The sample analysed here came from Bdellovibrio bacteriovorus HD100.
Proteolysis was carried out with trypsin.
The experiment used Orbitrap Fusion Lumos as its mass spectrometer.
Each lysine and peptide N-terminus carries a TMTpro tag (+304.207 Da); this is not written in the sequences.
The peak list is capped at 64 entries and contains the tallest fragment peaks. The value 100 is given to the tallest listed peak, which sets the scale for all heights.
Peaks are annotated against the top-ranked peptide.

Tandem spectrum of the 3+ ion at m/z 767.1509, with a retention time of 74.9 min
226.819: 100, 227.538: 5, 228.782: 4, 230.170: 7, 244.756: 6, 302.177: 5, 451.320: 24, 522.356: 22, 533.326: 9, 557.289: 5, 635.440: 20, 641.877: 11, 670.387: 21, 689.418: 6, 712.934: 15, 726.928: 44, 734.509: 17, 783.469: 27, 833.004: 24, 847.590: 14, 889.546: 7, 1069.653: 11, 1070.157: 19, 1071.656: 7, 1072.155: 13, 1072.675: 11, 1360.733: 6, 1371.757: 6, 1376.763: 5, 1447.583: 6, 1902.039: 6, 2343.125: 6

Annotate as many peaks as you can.
y1 +K (451.320) | y2 +A (522.356) | y3 +I (635.440) | y4 +V (734.509) | y5 +I (847.590) | b2 +LD (533.326) | b6²⁺ (641.877) | b7²⁺ +G (670.387) | b8²⁺ +I (726.928) | b9²⁺ +I (783.469) | b10²⁺ +V (833.004) | b11²⁺ +I (889.546)

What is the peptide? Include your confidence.
LDKETSGIIVIAK
Conf.: 0.99
Next best: n/a

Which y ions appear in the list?
y1, y2, y3, y4 and y5.

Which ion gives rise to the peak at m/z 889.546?
That peak, m/z 889.546, is b11²⁺: the first 11 residues (LDKETSGIIVI), charge 2+.